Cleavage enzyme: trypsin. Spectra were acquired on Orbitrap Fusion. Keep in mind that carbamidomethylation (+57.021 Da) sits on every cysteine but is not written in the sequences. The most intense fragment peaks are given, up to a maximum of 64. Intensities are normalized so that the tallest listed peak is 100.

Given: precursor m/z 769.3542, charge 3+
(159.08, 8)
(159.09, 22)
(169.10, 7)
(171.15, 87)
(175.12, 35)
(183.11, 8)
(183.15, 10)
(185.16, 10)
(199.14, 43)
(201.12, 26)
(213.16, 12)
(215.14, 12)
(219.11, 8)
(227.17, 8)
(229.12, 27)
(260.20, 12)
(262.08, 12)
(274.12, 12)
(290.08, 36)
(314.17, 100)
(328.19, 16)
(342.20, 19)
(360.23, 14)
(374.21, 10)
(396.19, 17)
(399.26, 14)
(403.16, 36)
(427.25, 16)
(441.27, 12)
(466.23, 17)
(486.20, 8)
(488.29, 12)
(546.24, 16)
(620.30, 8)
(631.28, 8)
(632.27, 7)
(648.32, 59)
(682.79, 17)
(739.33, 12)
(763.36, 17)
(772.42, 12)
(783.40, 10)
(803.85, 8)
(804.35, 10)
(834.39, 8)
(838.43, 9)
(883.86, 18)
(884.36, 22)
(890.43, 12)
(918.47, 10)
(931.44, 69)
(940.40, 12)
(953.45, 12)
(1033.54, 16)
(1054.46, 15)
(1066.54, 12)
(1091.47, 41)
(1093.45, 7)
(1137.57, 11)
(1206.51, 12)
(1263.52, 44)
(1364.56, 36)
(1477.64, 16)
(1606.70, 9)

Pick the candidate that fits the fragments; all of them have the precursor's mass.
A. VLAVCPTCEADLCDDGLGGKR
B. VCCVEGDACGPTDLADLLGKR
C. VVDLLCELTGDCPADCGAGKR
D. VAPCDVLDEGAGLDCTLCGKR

Final answer: C, VVDLLCELTGDCPADCGAGKR.

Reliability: 99%
Fragment ions: 159.08 [internal-TG], 169.10 [internal-PA], 171.15 [a2], 175.12 [y1], 199.14 [b2], 201.12 [internal-DL-CO], 215.14 [internal-LT], 227.17 [internal-LL], 229.12 [internal-DL], 262.08 [internal-CE-CO], 274.12 [internal-LC], 290.08 [internal-CE], 314.17 [b3], 328.19 [internal-VDL], 342.20 [internal-DLL], 360.23 [y3], 399.26 [a4], 403.16 [internal-LCE], 427.25 [b4], 441.27 [internal-VDLL], 466.23 [y9²⁺], 488.29 [y5], 546.24 [y10²⁺], 632.27 [y12²⁺], 648.32 [y6], 682.79 [y13²⁺], 739.33 [y14²⁺], 763.36 [y7], 803.85 [y15²⁺], 804.35 [y15²⁺ 13C], 834.39 [y8], 883.86 [y16²⁺], 884.36 [y16²⁺ 13C], 931.44 [y9], 940.40 [y17²⁺], 1054.46 [y19²⁺], 1091.47 [y10], 1206.51 [y11], 1263.52 [y12], 1364.56 [y13], 1477.64 [y14], 1606.70 [y15]